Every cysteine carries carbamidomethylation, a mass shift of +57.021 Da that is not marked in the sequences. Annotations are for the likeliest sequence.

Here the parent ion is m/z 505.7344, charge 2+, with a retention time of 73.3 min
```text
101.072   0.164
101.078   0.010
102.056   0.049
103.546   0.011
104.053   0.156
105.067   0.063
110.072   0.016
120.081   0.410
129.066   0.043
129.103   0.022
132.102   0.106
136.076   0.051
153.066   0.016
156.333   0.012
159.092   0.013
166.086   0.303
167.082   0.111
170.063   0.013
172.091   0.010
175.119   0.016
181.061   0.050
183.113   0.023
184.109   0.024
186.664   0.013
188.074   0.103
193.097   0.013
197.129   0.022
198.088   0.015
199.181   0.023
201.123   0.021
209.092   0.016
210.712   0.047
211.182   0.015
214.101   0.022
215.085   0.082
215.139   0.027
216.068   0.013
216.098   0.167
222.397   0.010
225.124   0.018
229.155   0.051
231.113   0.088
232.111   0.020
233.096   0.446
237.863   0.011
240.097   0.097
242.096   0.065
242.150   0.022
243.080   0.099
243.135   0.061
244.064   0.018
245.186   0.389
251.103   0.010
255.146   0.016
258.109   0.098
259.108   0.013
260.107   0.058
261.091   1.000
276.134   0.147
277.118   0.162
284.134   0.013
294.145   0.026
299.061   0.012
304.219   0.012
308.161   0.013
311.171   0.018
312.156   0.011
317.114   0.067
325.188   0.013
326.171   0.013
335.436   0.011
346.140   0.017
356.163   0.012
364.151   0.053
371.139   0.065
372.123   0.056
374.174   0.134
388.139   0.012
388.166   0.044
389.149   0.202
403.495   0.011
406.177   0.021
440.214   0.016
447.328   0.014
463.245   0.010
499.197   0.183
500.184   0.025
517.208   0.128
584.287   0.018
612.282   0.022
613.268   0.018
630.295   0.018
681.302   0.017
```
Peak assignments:
166.086	y1 +F
294.145	y2 +Q
260.107	b2 +QM
389.149	b3 +E
517.208	b4 +Q
630.295	b5 +I
276.134	y2-18
277.118	y2-17
364.151	y3-17
242.096	b2-18
243.080	b2-17
371.139	b3-18
372.123	b3-17
499.197	b4-18
500.184	b4-17
612.282	b5-18
613.268	b5-17
101.072	a1
232.111	a2
102.056	Imm-E
104.053	Imm-M
120.081	Imm-F
Plausible peptides:
- QMEQISQF [confident]
Mods: none | Theoretical neutral mass: 1009.4539 Da | Precursor error: +0.4 ppm | Bond coverage: 6 of 7 | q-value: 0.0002 | Observed mass: 1009.454 Da | Specificity: one end was not made by the enzyme | Stretches of unproven order: Q1-M2

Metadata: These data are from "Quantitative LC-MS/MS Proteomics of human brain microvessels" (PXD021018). Sample: Homo sapiens. Cleaved with trypsin. Fragment spectra were generated by HCD and measured on Q Exactive HF.